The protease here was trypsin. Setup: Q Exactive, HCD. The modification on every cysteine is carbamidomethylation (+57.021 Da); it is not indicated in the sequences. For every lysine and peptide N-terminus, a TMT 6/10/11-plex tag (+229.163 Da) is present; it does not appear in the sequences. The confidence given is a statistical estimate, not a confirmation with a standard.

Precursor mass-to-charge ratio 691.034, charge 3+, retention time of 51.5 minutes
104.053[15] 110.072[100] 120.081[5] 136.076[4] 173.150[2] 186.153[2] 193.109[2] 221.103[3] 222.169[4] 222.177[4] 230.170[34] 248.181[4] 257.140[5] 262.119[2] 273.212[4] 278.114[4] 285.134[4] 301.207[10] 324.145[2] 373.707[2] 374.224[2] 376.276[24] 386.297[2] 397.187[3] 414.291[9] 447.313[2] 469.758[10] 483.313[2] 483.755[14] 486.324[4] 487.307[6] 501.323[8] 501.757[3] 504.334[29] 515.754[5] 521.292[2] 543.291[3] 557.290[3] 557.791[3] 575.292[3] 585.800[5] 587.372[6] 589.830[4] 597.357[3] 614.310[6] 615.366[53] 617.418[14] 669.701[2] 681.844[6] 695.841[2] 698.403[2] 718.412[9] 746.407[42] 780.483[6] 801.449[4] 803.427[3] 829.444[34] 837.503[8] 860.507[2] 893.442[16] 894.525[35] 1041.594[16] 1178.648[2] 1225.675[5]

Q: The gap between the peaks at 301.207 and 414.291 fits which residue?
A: They sit 113.084 apart, and that matches leucine or isoleucine (L/I) (residue mass 113.084).

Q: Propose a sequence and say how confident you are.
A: ALSNMM(+15.99)HFGGYIQK
ID confidence: confident

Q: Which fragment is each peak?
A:
Imm-M 104.053
Imm-H 110.072
Imm-F 120.081
Imm-Y 136.076
whole tag 230.170
internal-HF-CO 257.140
internal-FGG 262.119
a1 273.212
internal-GGY 278.114
internal-HF 285.134
b1 301.207
y1 376.276
a2 386.297
b2 414.291
b3-H2O 483.313
y2-H2O 486.324
y2-NH3 487.307
b3 501.323
y2 504.334
b7²⁺ 515.754
a4 587.372
y8²⁺ 589.830
b4-H2O 597.357
b4 615.366
y3 617.418
p-CH4SO³⁺ 669.701
a5 718.412
b5 746.407
y4 780.483
b6-CH4SO 829.444
y5 837.503
b6 893.442
y6 894.525
y7 1041.594
y8 1178.648

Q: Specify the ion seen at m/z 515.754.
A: The ion b7²⁺ gives the peak at m/z 515.754; it corresponds to the first 7 residues (ALSNMMH), charge 2+.

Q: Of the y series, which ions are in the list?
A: y1, y2, y3, y4, y5, y6, y7 and y8.

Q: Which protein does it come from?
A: Troponin T, cardiac muscle (Tnnt2, P50752), residues 190 to 203.